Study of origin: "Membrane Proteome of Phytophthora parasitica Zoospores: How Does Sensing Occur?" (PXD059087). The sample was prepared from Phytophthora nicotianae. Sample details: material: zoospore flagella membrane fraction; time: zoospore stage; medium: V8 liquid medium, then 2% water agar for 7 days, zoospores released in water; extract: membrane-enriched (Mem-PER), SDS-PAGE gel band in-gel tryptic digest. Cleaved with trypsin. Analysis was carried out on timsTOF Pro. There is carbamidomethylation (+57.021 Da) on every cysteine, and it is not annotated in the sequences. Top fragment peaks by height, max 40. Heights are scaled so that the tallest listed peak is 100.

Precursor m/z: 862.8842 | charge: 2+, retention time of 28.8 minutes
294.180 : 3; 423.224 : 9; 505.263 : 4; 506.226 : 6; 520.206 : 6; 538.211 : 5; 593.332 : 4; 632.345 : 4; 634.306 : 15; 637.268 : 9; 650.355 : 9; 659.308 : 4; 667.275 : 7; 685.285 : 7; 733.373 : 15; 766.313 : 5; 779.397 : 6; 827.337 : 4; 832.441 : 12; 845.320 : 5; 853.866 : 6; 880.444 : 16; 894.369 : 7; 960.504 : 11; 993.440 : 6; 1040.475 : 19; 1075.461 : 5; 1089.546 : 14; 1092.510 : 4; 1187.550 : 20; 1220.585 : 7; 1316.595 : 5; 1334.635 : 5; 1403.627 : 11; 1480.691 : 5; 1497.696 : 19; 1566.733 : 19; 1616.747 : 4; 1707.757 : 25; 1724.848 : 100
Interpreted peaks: [(1187.550, "y10"), (1040.475, "y9"), (880.444, "y8"), (1403.627, "y12"), (650.355, "y6"), (423.224, "y3"), (685.285, "b6"), (667.275, "b6-H2O"), (779.397, "y7"), (853.866, "p-H2O²⁺"), (520.206, "b5-H2O"), (845.320, "b7"), (538.211, "b5"), (1316.595, "y11"), (593.332, "y5"), (632.345, "y6-H2O"), (294.180, "y2")]
First choice: ASYSEFCTEGGIEFK 99%
Modifications: only the fixed ones
Chemical formula: C76H109N17O27S
Theoretical neutral mass: 1723.7400 Da
Mass error: +8.1 ppm
Bond coverage: 10 of 14
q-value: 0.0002
Peptide ends: one end was not made by the enzyme
Order not fixed by the main ion series: A1-Y3, G11-I12, F14-K15